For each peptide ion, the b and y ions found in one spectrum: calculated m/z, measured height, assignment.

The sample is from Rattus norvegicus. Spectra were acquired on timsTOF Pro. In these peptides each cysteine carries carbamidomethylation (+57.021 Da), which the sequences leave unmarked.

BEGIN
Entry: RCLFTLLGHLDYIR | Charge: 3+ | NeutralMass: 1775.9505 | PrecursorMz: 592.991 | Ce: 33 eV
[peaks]
288.203,30 y2
396.215,31 b6++
437.233,100 y7++
451.266,61 y3
493.775,13 y8++
549.797,19 b9++
566.293,31 y4
678.339,27 b5
679.377,31 y5
791.423,43 b6
810.932,6 y13++
816.436,46 y6
873.458,32 y7
904.507,25 b7
961.529,38 b8
986.542,29 y8
1200.674,24 y10
END

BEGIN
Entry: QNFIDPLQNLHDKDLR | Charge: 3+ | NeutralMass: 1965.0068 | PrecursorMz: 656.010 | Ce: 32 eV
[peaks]
288.203,100 y2
390.177,21 b3
618.288,41 b5
674.870,85 y11++
732.384,64 y12++
788.926,53 y13++
862.460,34 y14++
1010.538,34 y8
END

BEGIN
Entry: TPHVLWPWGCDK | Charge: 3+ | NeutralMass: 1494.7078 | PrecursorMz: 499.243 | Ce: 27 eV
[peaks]
333.139,56 y5++
336.167,36 b3
367.703,51 b6++
381.666,68 y6++
479.192,50 y4
548.319,45 b5
649.311,61 y10++
665.271,36 y5
734.398,100 b6
762.324,26 y6
831.451,30 b7
END

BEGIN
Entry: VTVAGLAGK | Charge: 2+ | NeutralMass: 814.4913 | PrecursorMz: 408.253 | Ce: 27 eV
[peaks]
201.123,8 b2
204.134,7 y2
275.171,18 y3
371.229,4 b4
388.255,9 y4
445.277,34 y5
516.314,100 y6
615.382,94 y7
669.393,6 b8
716.430,69 y8
END

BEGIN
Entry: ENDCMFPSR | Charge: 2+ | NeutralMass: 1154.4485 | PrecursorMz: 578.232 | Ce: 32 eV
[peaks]
262.151,91 y2
359.204,89 y3
506.272,100 y4
637.313,46 y5
797.343,56 y6
912.370,48 y7
END

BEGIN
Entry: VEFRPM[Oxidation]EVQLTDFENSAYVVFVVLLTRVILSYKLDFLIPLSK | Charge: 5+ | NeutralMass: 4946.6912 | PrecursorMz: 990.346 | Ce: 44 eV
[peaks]
453.213,85 b7++
502.747,82 b8++
532.288,54 b4
566.776,76 b9++
587.366,59 y10++
623.318,87 b10++
673.842,100 b11++
731.356,85 b12++
768.955,37 y13++
776.376,55 b6
869.411,33 b14++
905.419,38 b7
926.433,34 b15++
969.949,71 b16++
1004.487,9 b8
1086.999,64 b18++
1132.546,45 b9
1245.630,30 b10
1289.293,38 y22++
END

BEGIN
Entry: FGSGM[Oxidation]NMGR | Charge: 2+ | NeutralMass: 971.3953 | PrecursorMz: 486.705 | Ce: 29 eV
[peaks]
292.129,100 b3
349.151,84 b4
477.224,60 y4
624.259,61 y5
681.281,93 y6
768.313,79 y7
825.334,54 y8
END

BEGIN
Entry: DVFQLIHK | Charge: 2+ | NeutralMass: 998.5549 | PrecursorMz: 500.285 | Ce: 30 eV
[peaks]
284.172,100 y2
397.256,34 y3
490.230,78 b4
510.340,45 y4
603.314,42 b5
638.398,86 y5
785.467,64 y6
853.457,85 b7
END

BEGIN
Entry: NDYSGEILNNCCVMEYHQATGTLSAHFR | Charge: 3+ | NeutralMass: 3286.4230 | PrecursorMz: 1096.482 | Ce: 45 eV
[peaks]
322.187,43 y2
393.140,61 b3
480.173,41 b4
617.315,67 y5
663.339,75 y12++
666.237,48 b6
779.321,100 b7
874.912,90 y15++
888.469,49 y8
892.405,44 b8
924.447,80 y16++
989.516,35 y9
1006.448,30 b9
1084.477,64 y18++
1120.491,27 b10
1141.499,79 y19++
1198.520,54 y20++
1200.488,8 b20++
1255.062,54 y21++
1311.604,44 y22++
1376.125,44 y23++
1404.636,48 y24++
1448.152,44 y25++
END